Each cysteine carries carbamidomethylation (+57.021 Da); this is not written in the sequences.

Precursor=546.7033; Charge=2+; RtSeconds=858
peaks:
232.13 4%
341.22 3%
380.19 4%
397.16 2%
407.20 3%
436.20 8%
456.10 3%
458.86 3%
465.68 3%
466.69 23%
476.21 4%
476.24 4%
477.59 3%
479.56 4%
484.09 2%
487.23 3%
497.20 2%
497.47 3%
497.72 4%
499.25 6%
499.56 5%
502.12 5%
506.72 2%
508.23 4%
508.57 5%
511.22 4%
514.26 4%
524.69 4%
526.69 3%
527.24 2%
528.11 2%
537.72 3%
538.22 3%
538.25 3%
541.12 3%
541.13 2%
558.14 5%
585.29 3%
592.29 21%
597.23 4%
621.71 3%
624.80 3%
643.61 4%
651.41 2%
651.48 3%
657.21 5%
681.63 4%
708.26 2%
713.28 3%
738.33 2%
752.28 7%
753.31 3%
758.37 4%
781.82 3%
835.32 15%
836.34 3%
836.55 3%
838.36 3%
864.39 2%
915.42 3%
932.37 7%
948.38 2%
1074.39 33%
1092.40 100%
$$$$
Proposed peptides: {"CPY[Phospho]GVTCR": 0.99}
Modifications: phosphorylation on Y3 | Calculated mass: 1091.3930 Da | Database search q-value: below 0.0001 | Protein: tRNA-dihydrouridine(47) synthase [NAD(P)(+)]-like (DUS3L, Q96G46) | Protein positions: 171-178 | Species: Homo sapiens
Fragment matches: 1092.40 (prec), 466.69 (y7²⁺), 592.29 (y5), 835.32 (y6), 436.20 (y3), 932.37 (y7), 558.14 (b4), 657.21 (b5), 497.72 (prec-H3PO4²⁺)

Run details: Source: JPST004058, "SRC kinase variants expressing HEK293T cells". The sample comes from Homo sapiens. Sample details: strain: HEK293T; material: cell lysate; extract: TiO2 phosphopeptide enrichment. The digestion used trypsin.